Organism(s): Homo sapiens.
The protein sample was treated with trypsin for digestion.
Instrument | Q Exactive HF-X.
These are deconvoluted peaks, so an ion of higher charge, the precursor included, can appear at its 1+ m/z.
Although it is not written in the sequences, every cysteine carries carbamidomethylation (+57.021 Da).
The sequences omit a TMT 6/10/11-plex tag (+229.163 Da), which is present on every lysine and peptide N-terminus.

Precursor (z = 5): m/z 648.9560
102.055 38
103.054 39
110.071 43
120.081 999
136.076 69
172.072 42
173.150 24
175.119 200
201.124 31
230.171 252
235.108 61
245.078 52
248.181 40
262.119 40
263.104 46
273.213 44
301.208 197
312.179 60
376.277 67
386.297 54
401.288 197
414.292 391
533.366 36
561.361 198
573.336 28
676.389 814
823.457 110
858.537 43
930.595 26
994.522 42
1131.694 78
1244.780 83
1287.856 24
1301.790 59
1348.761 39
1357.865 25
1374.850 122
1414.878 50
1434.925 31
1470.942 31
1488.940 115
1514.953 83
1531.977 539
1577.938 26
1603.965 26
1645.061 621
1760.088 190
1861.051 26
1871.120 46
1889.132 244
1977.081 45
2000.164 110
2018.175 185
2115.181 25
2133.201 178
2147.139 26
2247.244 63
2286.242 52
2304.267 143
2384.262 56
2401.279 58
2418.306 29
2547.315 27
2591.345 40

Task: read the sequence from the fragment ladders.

The 5+ precursor ion, m/z 648.9560, has neutral mass 3239.744 Da.

y series from the C-terminal end, starting value H2O + H+ (19.018):
y1 175.119: +156.101 = R
y3 401.288: +226.169 = tentatively L/I + L/I
y5 573.336: +172.048 = a gap, perhaps D + G
y6 930.595: +357.259 = K(+229.16)
y7 1287.856: +357.261 = K(+229.16)
y8 1434.925: +147.069 = F
y9 1531.977: +97.052 = P
y10 1645.061: +113.084 = L/I
y11 1760.088: +115.027 = D
y12 1889.132: +129.044 = E
y13 2018.175: +129.043 = E
y14 2133.201: +115.026 = D
y15 2247.244: +114.043 = N
y16 2304.267: +57.023 = G
y17 2418.306: +114.039 = N
Spacing between the final y ion and MH+: 822.44 = a gap that this step does not resolve

Start at 1.007 (a proton) and follow the b series from the N-terminus:
b1 301.208: +300.201 = A with the terminal +229.16
b2 414.292: +113.084 = L/I
b3 561.361: +147.069 = F
b4 676.389: +115.028 = D
b5 823.457: +147.068 = F
b7 994.522: +171.065 = a gap, perhaps G + N

Combined: ALFDFNGNDEEDLPFKK<172.048><226.169>R. These steps give only the mass of each gap. I and L are not distinguished.

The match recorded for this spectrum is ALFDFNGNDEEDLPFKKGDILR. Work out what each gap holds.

- GD: calculated 172.048, observed 172.048
- IL: calculated 226.168, observed 226.169
Calculated mass 3239.744 Da; observed 3239.744 Da.

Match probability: 99%
Explained peaks: 102.06 immonium E; 120.08 immonium F; 172.07 internal NG; 175.12 y1; 230.17 whole tag; 235.11 internal FD-CO; 245.08 internal DE; 262.12 internal FN; 263.10 internal FD; 273.21 a1; 301.21 b1; 386.30 a2; 401.29 y3; 414.29 b2; 533.37 a3; 561.36 b3; 573.34 y5; 676.39 b4; 823.46 b5; 930.60 y6; 994.52 b7; 1131.69 internal PFKKGD; 1287.86 y7; 1434.93 y8; 1514.95 y9-NH3; 1531.98 y9; 1645.06 y10; 1760.09 y11; 1871.12 y12-H2O; 1889.13 y12; 2000.16 y13-H2O; 2018.18 y13; 2115.18 y14-H2O; 2133.20 y14; 2247.24 y15; 2286.24 y16-H2O; 2304.27 y16; 2401.28 y17-NH3; 2418.31 y17